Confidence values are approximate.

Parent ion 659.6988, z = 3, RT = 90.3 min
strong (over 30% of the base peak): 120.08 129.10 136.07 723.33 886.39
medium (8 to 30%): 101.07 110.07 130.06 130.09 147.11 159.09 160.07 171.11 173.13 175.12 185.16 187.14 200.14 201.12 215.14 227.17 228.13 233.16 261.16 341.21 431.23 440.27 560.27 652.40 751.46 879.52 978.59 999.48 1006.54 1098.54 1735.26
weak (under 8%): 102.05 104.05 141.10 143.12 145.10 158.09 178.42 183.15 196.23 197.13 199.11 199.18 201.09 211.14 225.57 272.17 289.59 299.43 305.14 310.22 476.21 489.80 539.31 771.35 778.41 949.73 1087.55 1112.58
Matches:
1) LPVQTIVQVLYYEQQR, secure
Modifications: none | Chemical formula: C91H145N23O26 | Precursor neutral mass: 1976.075 Da | Order not shown by the fragments: L1-P2, V3-T5
Fragment ions: y1 = 175.12; y3 = 431.23; y4 = 560.27; y5 = 723.33; y6 = 886.39; y7 = 999.48; y8 = 1098.54; b2 = 211.14; b5 = 539.31; b6 = 652.40; b7 = 751.46; b8 = 879.52; b9 = 978.59; y1-NH3 = 158.09; a2 = 183.15; internal IVQ = 341.21; imm Q = 101.07; imm E = 102.05; imm Y = 136.07

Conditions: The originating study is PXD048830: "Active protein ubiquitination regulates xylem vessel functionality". Organism(s): Arabidopsis thaliana. Experimental condition: material: seedling; treatment: dexamethasone (DEX); dose: 10 uM; time: 6 h; medium: Murashige and Skoog medium; extract: ubiquitin remnant (K-ε-GG) peptide immunoprecipitation. Protease: trypsin. Spectra were acquired by HCD fragmentation; the instrument was Q Exactive Plus.